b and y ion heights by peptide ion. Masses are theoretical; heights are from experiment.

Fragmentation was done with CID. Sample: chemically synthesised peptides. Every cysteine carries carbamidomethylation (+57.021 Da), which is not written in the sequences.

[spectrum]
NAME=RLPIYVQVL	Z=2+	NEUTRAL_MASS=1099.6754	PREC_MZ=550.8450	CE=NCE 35
231.170=4.0 (y2+)
270.192=0.6 (b2+)
322.200=0.1 (b5++)
359.229=3.6 (y3+)
367.245=0.1 (b3+)
371.734=2.7 (b6++)
435.763=9.7 (b7++)
458.297=1.9 (y4+)
480.329=2.2 (b4+)
485.298=100.0 (b8++)
621.361=1.7 (y5+)
643.393=3.4 (b5+)
734.445=0.1 (y6+)
742.461=7.9 (b6+)
831.497=0.9 (y7+)
870.520=15.1 (b7+)
969.588=2.0 (b8+)

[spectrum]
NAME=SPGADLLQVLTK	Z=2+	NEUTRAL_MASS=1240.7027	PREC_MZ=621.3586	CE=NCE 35
185.092=6.5 (b2+)
242.114=18.2 (b3+)
248.160=27.4 (y2+)
313.151=20.9 (b4+)
351.231=0.2 (y6++)
361.245=32.9 (y3+)
407.773=0.4 (y7++)
428.178=29.5 (b5+)
460.313=42.1 (y4+)
465.287=0.7 (y8++)
500.806=0.1 (y9++)
529.316=2.1 (y10++)
541.262=22.6 (b6+)
577.843=100.0 (y11++)
588.372=61.4 (y5+)
654.346=18.9 (b7+)
701.456=86.0 (y6+)
782.404=17.1 (b8+)
814.540=56.6 (y7+)
881.473=24.2 (b9+)
929.567=95.6 (y8+)
994.557=33.9 (b10+)
1000.604=19.9 (y9+)
1057.625=62.7 (y10+)
1095.604=8.6 (b11+)
1154.678=2.8 (y11+)

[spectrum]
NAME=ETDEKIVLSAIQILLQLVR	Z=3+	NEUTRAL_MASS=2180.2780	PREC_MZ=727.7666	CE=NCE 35
274.187=44.9 (y2+)
302.135=0.5 (b5++)
346.124=0.8 (b3+)
371.253=2.0 (y6++)
387.271=19.9 (y3+)
475.167=0.9 (b4+)
515.330=27.5 (y4+)
543.787=4.6 (b10++)
548.366=1.5 (y9++)
600.330=8.4 (b11++)
603.262=1.3 (b5+)
627.401=3.9 (y11++)
628.414=36.1 (y5+)
664.359=21.9 (b12++)
683.943=2.2 (y12++)
716.346=6.7 (b6+)
720.901=2.3 (b13++)
741.498=23.0 (y6+)
777.443=31.1 (b14++)
790.019=0.5 (y14++)
815.415=1.9 (b7+)
833.985=30.8 (b15++)
854.582=12.9 (y7+)
898.014=41.6 (b16++)
928.499=9.4 (b8+)
954.556=88.0 (b17++)
982.641=10.8 (y8+)
1004.090=100.0 (b18++)
1015.531=3.3 (b9+)
1086.568=5.4 (b10+)
1166.762=2.9 (y10+)
1199.652=3.5 (b11+)
1327.710=1.1 (b12+)
1440.794=2.7 (b13+)
1553.879=1.3 (b14+)

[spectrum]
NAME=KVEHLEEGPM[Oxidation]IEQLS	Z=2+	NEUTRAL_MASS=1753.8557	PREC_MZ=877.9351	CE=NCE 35
347.193=1.3 (y3+)
357.213=1.2 (b3+)
433.224=0.3 (b7++)
461.735=0.4 (b8++)
476.235=1.9 (y4+)
494.272=3.7 (b4+)
510.261=0.8 (b9++)
583.779=1.8 (b10++)
589.319=1.8 (y5+)
607.356=4.7 (b5+)
640.321=5.2 (b11++)
699.832=2.1 (y12++)
704.842=4.4 (b12++)
736.355=13.9 (y6+)
736.399=13.9 (b6+)
764.353=1.4 (y13++)
768.872=32.4 (b13++)
825.414=100.0 (b14++)
833.407=9.5 (y7+)
865.441=15.1 (b7+)
890.429=3.8 (y8+)
922.463=5.9 (b8+)
1019.471=5.8 (y9+)
1019.516=5.8 (b9+)
1148.514=5.0 (y10+)
1166.551=2.1 (b10+)
1261.598=2.7 (y11+)
1279.635=9.1 (b11+)
1398.657=1.7 (y12+)
1408.678=7.3 (b12+)
1527.700=0.8 (y13+)
1626.768=0.2 (y14+)

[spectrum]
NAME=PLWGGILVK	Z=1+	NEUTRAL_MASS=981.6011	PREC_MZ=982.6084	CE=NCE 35
359.265=1.9 (y3+)
397.223=11.2 (b3+)
454.245=10.9 (b4+)
472.349=3.0 (y4+)
511.266=19.5 (b5+)
529.371=5.4 (y5+)
586.392=14.1 (y6+)
624.350=64.7 (b6+)
737.434=100.0 (b7+)
772.472=27.6 (y7+)
836.503=69.4 (b8+)
885.556=3.5 (y8+)

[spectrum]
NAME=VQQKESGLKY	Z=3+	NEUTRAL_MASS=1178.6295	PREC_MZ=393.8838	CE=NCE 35
155.592=0.1 (y2++)
182.081=6.2 (y1+)
212.134=1.6 (y3++)
228.134=27.2 (b2+)
242.648=1.6 (b4++)
284.160=5.6 (y5++)
307.169=9.9 (b5++)
310.176=4.3 (y2+)
348.682=1.3 (y6++)
350.685=5.8 (b6++)
356.193=3.1 (b3+)
379.196=2.4 (b7++)
412.729=6.0 (y7++)
423.260=2.0 (y3+)
435.738=0.4 (b8++)
476.759=100.0 (y8++)
480.282=9.4 (y4+)
484.288=1.4 (b4+)
499.785=4.2 (b9++)
540.788=30.7 (y9++)
567.314=13.3 (y5+)
613.330=2.1 (b5+)
696.356=2.8 (y6+)
700.362=0.3 (b6+)
757.384=0.2 (b7+)
824.451=0.1 (y7+)
870.468=1.3 (b8+)